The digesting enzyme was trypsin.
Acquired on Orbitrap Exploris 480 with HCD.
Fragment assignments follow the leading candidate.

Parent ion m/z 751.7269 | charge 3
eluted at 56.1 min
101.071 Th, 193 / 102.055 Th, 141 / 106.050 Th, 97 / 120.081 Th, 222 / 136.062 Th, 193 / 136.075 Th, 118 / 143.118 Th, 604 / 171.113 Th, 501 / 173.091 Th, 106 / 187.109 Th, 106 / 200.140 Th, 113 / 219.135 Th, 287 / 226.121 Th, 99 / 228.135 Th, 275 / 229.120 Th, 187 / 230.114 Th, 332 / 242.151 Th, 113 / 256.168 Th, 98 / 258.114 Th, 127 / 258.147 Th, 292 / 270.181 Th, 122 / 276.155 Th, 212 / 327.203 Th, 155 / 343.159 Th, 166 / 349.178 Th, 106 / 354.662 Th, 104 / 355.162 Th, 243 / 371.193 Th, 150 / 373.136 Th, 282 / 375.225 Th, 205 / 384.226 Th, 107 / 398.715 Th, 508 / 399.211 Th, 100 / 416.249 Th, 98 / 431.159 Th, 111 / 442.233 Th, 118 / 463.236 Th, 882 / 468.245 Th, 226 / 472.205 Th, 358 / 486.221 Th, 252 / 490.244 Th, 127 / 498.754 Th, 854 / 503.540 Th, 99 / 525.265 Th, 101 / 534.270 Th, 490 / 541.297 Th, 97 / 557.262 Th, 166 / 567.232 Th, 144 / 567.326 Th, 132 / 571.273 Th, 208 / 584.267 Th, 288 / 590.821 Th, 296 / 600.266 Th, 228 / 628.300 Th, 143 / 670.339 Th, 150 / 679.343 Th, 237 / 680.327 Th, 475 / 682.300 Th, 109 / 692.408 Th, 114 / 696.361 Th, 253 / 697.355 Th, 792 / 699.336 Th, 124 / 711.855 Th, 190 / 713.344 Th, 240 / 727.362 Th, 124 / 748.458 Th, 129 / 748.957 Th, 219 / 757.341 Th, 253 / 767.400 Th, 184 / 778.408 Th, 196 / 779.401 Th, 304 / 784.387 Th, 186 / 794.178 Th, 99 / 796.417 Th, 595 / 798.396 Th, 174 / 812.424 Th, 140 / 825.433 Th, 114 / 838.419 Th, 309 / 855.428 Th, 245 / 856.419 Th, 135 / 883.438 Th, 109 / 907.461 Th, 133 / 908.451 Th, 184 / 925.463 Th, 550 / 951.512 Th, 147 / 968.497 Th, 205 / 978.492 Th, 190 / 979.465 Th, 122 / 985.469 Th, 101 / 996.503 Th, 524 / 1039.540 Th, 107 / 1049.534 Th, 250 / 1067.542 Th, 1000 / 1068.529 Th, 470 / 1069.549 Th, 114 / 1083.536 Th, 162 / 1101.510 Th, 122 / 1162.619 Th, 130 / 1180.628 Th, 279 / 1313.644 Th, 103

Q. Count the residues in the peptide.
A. Peptide length = 21 residues.

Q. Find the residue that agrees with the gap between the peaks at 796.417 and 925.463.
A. The residue matching the gap of 129.046 is glutamate (E), residue mass 129.043.

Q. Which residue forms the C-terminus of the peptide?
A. S, that is, serine.

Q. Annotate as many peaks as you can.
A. 106.050: y1, 219.135: y2, 276.155: y3, 375.225: y4, 230.114: b2, 584.267: b5, 697.355: b6, 796.417: b7, 925.463: b8, 996.503: b9, 1067.542: b10, 1180.628: b11, 258.147: y3-H2O, 679.343: b6-H2O, 680.327: b6-NH3, 778.408: b7-H2O, 779.401: b7-NH3, 907.461: b8-H2O, 908.451: b8-NH3, 978.492: b9-H2O, 979.465: b9-NH3, 1049.534: b10-H2O, 1162.619: b11-H2O, 101.071: a1, 1039.540: a10, 256.168: internal-AAL, 270.181: internal-VGL, 327.203: internal-VQV, 343.159: internal-DVQ, 355.162: internal-PEQ, 371.193: internal-EQI, 373.136: internal-QED, 384.226: internal-AALQ, 442.233: internal-ALQE, 468.245: internal-PEQI, 472.205: internal-QEDV, 486.221: internal-LQED, 696.361: internal-PEQIVE, 102.055: imm. E

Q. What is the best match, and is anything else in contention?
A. {"QTPEQIVEAALQEDVQVVGLS": "high"}

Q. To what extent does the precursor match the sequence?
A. The calculated m/z comes out at 751.7251, for an error of +2.3 ppm.

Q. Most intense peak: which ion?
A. The annotation at m/z 1067.542 is b10, which stands for the first 10 residues (QTPEQIVEAA), charge 1+.

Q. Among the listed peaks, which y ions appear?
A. y1, y2, y3 and y4.